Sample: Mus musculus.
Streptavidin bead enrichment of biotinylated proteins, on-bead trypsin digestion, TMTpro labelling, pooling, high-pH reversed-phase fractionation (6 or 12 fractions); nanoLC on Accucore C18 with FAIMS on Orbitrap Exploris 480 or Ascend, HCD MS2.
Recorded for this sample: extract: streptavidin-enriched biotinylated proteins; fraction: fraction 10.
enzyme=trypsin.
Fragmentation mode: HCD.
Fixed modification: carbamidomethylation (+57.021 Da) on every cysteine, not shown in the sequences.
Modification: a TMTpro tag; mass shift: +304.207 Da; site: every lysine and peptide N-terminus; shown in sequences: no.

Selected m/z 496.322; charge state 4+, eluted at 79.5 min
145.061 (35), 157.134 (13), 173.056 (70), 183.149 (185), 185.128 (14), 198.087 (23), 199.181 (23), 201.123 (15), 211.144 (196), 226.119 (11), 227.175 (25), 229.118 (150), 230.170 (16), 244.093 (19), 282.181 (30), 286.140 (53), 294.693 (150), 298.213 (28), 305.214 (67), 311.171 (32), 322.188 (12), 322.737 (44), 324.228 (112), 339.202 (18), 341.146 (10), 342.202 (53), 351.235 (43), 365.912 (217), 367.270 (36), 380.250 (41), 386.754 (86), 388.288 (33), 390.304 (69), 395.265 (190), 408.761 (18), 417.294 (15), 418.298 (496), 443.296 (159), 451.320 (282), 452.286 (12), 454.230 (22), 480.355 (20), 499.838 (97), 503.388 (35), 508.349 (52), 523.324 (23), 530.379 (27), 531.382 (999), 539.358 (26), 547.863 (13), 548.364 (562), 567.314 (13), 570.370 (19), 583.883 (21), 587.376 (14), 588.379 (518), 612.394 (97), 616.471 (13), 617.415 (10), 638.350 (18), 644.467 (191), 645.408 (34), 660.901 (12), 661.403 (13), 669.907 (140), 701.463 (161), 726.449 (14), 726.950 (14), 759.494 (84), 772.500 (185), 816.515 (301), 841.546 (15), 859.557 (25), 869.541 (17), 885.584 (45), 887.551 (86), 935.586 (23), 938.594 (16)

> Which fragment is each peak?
{"y1": 451.320, "y2": 588.379, "y2²⁺": 294.693, "y3": 701.463, "y3²⁺": 351.235, "y4": 772.500, "y4²⁺": 386.754, "y5": 885.584, "y5²⁺": 443.296, "y6²⁺": 499.838, "y7²⁺": 548.364, "y7³⁺": 365.912, "y8²⁺": 583.883, "y9²⁺": 612.394, "y10²⁺": 669.907, "y11²⁺": 726.449, "b1": 418.298, "b2": 531.382, "b3": 644.467, "b4": 759.494, "b5": 816.515, "b6": 887.551, "y2-H2O": 570.370, "y10-H2O²⁺": 660.901, "b6-H2O": 869.541, "a1": 390.304, "a2": 503.388, "a3": 616.471, "a6": 859.557, "internal DG-CO": 145.061, "internal IA-CO": 157.134, "internal DG": 173.056, "internal PL-CO": 183.149, "internal IA": 185.128, "internal LL-CO": 199.181, "internal LD-CO": 201.123, "internal PL": 211.144, "internal GAP": 226.119, "internal LL": 227.175, "internal LD": 229.118, "internal DGA": 244.093, "internal APL": 282.181, "internal LDG": 286.140, "internal LIA": 298.213, "internal AIH": 322.188, "internal PLI": 324.228, "internal GAPL": 339.202, "internal DGAP": 341.146, "internal LLD": 342.202, "internal APLI": 395.265, "internal PLIAI": 508.349, "internal PLIAIH": 645.408, "tag ion": 305.214, "y10-H2O²⁺ iso1": 661.403, "y11²⁺ iso1": 726.950}

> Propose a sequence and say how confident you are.
LLLDGAPLIAIHK, 0.99

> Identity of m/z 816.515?
The signal at m/z 816.515 corresponds to b5, namely the first 5 residues (LLLDG), charge 1+.

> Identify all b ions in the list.
b1, b2, b3, b4, b5 and b6.

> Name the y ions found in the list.
y1, y2, y3, y4, y5, y6, y7, y8, y9, y10 and y11.

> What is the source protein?
Haloacid dehalogenase-like hydrolase domain-containing protein 2 (Hdhd2, Q3UGR5), residues 133 to 145.